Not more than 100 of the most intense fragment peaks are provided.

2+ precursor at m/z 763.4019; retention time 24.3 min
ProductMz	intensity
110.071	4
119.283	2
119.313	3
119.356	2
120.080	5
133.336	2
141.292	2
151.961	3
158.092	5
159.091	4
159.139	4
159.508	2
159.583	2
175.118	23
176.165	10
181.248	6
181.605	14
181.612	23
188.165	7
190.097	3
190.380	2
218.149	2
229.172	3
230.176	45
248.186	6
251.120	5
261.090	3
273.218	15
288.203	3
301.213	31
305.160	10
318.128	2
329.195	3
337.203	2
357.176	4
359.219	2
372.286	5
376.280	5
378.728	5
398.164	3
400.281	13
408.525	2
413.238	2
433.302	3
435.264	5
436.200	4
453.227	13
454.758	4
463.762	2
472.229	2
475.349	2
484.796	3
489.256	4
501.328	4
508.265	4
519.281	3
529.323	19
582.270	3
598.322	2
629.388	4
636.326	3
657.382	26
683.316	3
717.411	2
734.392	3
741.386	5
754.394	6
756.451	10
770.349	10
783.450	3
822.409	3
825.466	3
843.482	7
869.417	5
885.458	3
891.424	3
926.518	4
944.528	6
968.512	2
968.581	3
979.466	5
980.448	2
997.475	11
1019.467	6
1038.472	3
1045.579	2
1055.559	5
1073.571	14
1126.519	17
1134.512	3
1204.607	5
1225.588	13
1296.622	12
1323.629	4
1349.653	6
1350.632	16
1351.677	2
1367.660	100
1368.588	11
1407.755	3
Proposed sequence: [+229.1629]-AVEQVSTEMFR
Match probability: 0.99
Could also be: nothing close
Modifications: a TMT 6/10/11-plex tag on the N-terminus | Molecular formula: C63[13C]4H109N16[15N]O21S | Monoisotopic mass: 1524.7809 Da | Intensity explained: 41% | From protein: Aconitate hydratase A (acnA, P25516) | Residues: 597-607 | Observed mass: 1524.789 Da
Fragment ions: Imm-F (120.08); y1-NH3 (158.09); y1 (175.12); b1 (301.21); y2-NH3 (305.16); int. STE (318.13); int. VEQ (357.18); a2 (372.29); b2 (400.28); y3-NH3 (436.20); y3 (453.23); a3 (501.33); b3 (529.32); y4 (582.27); b4 (657.38); y5 (683.32); p-H2O++ (754.39); b5 (756.45); y6 (770.35); b6-H2O (825.47); b6 (843.48); y7 (869.42); b7-H2O (926.52); b7 (944.53); y8-H2O (979.47); y8-NH3 (980.45); y8 (997.48); a8 (1045.58); b8-H2O (1055.56); b8 (1073.57); y9 (1126.52); b9 (1204.61); y10 (1225.59); b10 (1351.68)

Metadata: This sample is of Escherichia coli origin. Experimental condition: strain: DH5-alpha; material: cell lysate digest; medium: LB broth. The proteins were cleaved with trypsin. Precursors were fragmented using HCD; instrument: Orbitrap Fusion.